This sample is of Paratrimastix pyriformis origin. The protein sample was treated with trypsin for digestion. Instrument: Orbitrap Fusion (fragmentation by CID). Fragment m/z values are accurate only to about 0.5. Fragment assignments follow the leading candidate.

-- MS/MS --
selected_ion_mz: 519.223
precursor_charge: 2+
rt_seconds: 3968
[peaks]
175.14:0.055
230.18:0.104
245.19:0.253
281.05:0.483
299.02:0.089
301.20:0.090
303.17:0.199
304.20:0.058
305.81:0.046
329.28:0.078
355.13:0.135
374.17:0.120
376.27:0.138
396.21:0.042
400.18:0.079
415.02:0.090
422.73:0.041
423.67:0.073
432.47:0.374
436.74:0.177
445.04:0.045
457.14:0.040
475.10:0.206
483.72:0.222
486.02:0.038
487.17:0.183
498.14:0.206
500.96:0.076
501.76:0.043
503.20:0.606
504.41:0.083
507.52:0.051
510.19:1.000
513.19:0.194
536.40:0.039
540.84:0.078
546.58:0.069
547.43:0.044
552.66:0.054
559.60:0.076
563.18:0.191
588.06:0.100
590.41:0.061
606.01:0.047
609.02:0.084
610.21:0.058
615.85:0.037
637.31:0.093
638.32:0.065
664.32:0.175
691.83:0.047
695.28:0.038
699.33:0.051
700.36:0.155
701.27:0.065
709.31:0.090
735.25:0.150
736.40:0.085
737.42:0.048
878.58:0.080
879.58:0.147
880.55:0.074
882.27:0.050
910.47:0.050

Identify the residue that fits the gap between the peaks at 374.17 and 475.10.
The gap equals 100.93 and corresponds to threonine (T), which has a residue mass of 101.05.

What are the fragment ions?
175.14 is y1, 303.17 is y2 or b2, 374.17 is b3, 432.47 is y3 or y7^2, 457.14 is b4-H2O, 475.10 is b4, 510.19 is precursor-H2O^2, 563.18 is y4, 588.06 is b5-H2O, 664.32 is y5, 735.25 is y6 or b6

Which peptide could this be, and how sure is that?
{"[Acetyl]-MEATMEQR": 0.99}

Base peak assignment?
m/z 510.19 corresponds to precursor-H2O^2, i.e. the whole peptide after loss of water.

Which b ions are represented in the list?
b3 and b4.